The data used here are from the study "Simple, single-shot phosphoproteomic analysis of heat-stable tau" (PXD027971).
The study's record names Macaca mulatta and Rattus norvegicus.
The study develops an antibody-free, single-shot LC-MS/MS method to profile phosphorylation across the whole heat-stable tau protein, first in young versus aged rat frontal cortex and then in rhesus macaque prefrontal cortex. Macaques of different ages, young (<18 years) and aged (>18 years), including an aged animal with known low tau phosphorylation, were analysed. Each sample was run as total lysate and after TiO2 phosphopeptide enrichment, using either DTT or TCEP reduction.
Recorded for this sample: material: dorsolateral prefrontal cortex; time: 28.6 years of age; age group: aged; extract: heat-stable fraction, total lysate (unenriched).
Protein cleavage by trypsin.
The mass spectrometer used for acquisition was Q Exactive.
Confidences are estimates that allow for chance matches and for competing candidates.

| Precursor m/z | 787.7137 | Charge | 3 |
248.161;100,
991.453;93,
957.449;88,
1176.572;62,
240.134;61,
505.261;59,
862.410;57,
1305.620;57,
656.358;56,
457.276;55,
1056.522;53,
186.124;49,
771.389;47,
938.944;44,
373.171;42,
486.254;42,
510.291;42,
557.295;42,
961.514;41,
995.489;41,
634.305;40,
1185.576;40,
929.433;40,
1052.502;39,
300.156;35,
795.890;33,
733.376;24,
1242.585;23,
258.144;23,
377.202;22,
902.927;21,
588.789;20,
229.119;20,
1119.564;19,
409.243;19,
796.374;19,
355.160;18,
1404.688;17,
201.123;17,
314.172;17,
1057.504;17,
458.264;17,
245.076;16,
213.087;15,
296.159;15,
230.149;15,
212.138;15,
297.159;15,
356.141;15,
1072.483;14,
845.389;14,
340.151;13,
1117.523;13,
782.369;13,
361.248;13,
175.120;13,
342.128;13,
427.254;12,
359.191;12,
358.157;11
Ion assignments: 186.124: int. GK, 201.123: int. DI-CO, 229.119: int. DI, 230.149: a2, 240.134: b2-H2O, 245.076: int. ED, 248.161: y2, 258.144: b2, 300.156: int. DIA, 355.160: b3-H2O, 356.141: b3-NH3, 359.191: y3-H2O, 373.171: b3, 377.202: y3, 458.264: a4, 486.254: b4, 505.261: y4, 557.295: b5, 588.789: y10^2, 634.305: y5, 656.358: b6, 733.376: y6, 771.389: b7, 795.890: y14^2, 845.389: y7-NH3, 862.410: y7, 902.927: y16^2, 929.433: y17-H2O^2, 957.449: b9, 991.453: y8, 1052.502: y19^2, 1056.522: b10, 1057.504: b19^2, 1119.564: y9, 1176.572: y10, 1185.576: b11, 1242.585: b12, 1305.620: y11, 1404.688: y12
Sequences that fit:
1. KEDIAVN[+0.9840]GEVEGKEEVEQETK, 0.98
Modifications: deamidation on N7
Molecular formula: C98H161N25O42
Theoretical neutral mass: 2360.1231 Da
Share of listed intensity explained: 76%
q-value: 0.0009
Neutral mass: 2360.119 Da
Residues whose order the peaks leave open: K1-E2, G8-E9, T20-K21